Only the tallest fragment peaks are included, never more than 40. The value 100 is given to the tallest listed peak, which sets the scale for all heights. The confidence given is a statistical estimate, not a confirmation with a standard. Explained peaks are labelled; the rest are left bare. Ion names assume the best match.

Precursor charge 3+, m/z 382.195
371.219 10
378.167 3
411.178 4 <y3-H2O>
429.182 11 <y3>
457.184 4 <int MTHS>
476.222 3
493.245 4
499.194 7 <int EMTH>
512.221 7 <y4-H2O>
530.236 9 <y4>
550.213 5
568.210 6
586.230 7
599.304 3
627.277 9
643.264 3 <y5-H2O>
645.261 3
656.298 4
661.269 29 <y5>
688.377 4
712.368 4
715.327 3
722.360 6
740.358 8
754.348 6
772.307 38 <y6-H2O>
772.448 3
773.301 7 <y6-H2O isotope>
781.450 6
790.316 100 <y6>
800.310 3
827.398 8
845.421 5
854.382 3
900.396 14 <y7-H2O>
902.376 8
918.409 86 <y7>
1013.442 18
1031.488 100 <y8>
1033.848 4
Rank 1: ILKEMTHSW
ID confidence: 0.99
Mods: none
Formula: C52H81N13O14S
Calculated mass: 1143.5747 Da
Share of listed intensity explained: 74%
Cleavages seen: 6 of 8
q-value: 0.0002
Residues whose order the peaks leave open: H7-W9

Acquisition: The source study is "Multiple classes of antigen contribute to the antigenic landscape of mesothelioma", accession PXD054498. Sample origin: Homo sapiens. Sample details: material: pleural effusion cells; clinical group: epithelioid malignant pleural mesothelioma; extract: HLA class I peptides (W6/32 immunoprecipitation). Keep in mind that nobody digested this sample with a protease before measuring it. Instrument for these spectra: Bruker Daltonics timsTOF series.